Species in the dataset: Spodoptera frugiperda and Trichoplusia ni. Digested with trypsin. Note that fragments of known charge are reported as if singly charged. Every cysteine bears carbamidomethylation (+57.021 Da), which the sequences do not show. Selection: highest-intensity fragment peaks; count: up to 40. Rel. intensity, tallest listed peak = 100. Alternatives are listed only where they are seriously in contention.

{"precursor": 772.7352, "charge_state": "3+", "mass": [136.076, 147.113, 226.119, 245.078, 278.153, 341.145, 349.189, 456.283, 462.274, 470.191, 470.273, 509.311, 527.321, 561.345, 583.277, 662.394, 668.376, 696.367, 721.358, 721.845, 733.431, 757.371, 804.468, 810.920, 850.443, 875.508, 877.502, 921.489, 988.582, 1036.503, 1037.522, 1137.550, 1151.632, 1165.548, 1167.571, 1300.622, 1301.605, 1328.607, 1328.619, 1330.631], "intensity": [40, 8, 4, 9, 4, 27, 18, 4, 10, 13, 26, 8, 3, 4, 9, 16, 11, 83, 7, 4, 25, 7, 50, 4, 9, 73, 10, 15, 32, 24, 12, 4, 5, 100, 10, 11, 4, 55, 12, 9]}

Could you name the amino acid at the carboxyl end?
K (lysine).

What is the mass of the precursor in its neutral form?
Multiplying (m/z − 1.00728) by 3 gives a neutral mass of 2315.184 Da.

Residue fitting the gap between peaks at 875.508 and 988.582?
The two peaks differ by 113.074; this matches leucine or isoleucine (L/I), residue mass 113.084.

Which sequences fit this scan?
1. RLAEPEPGADEYLAAATVLAMK (firm, 99%)

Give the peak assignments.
{"y1": 147.113, "y2": 278.153, "y3": 349.189, "y4": 462.274, "y5": 561.345, "y6": 662.394, "y7": 733.431, "y8": 804.468, "y9": 875.508, "y10": 988.582, "y11": 1151.632, "y16++": 810.920, "b4": 470.273, "b6": 696.367, "b8": 850.443, "b9": 921.489, "b10": 1036.503, "b11": 1165.548, "b11++": 583.277, "b12": 1328.607, "b13++": 721.358, "a6": 668.376, "a11": 1137.550, "a12": 1300.622, "internal PGA": 226.119, "internal DE": 245.078, "internal PGAD": 341.145, "internal PGADE": 470.191, "immonium Y": 136.076}

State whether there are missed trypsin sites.
The count is 1, after R1.